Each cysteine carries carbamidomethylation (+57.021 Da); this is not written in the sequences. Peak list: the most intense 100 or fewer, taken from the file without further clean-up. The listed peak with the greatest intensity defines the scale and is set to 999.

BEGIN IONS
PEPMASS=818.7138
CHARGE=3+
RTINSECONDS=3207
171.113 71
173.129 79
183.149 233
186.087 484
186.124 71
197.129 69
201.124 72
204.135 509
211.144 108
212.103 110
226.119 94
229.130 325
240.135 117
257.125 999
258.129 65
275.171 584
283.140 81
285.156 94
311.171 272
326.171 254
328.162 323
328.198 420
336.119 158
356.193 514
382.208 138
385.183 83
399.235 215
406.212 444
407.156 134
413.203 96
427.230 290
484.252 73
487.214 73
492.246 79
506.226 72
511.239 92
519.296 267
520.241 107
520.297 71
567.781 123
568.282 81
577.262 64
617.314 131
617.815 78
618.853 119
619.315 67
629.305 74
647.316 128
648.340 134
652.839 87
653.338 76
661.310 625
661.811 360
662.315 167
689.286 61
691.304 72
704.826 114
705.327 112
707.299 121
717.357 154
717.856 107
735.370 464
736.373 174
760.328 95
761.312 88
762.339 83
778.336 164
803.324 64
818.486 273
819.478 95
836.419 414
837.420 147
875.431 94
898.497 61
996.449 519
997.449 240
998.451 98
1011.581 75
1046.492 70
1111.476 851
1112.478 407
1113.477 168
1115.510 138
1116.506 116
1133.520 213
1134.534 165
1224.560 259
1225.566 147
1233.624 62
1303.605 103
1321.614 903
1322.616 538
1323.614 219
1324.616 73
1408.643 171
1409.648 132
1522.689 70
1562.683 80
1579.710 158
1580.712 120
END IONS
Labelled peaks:
171.113 internal AV
183.149 internal PL-CO
186.087 b3
186.124 y2-H2O
204.135 y2
211.144 internal PL
229.130 a4
257.125 b4
258.129 b4 isotope
275.171 y3
285.156 internal LGN
326.171 internal PLD
328.198 a5
336.119 internal GYD
356.193 b5
399.235 a6
406.212 y4
407.156 internal AGYD
413.203 internal SPLD
427.230 b6
484.252 b7
519.296 y5
520.297 y5 isotope
619.315 a8
629.305 b8-H2O
647.316 b8
648.340 y6
661.310 y12²⁺
661.811 y12²⁺ isotope
662.315 y12²⁺ 2nd isotope
704.826 y13²⁺
705.327 y13²⁺ isotope
717.357 y7-H2O
735.370 y7
736.373 y7 isotope
762.339 b9
836.419 y8
837.420 y8 isotope
875.431 b10
996.449 y9
997.449 y9 isotope
998.451 y9 2nd isotope
1046.492 b12
1111.476 y10
1112.478 y10 isotope
1113.477 y10 2nd isotope
1115.510 b13-H2O
1116.506 b13-H2O isotope
1133.520 b13
1224.560 y11
1225.566 y11 isotope
1303.605 y12-H2O
1321.614 y12
1322.616 y12 isotope
1323.614 y12 2nd isotope
1324.616 y12 3rd isotope
1408.643 y13
1409.648 y13 isotope
1522.689 y14
1562.683 y15-NH3
1579.710 y15
1580.712 y15 isotope
Peptide call: GGAAVAGYDLGNSPLDCTSELMAGK
Match probability: 99%
Next best: none in contention
Calculated monoisotopic mass: 2453.1203 Da
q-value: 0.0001
Organism: Synechocystis sp.
Observed mass: 2453.120 Da
Stretches of unproven order: G1-A3, G24-K25

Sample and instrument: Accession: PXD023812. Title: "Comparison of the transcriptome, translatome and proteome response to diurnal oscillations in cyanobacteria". The material is from Synechocystis sp. PCC 6803 substr. GT-I. Experimental condition: strain: PCC 6803 substrain GT-I; material: cells; medium: BG-11; setting: turbidostat photobioreactor, artificial day-night light regime, 7% CO2. For digestion, trypsin was used. Instrument = Q Exactive HF; fragmentation = HCD.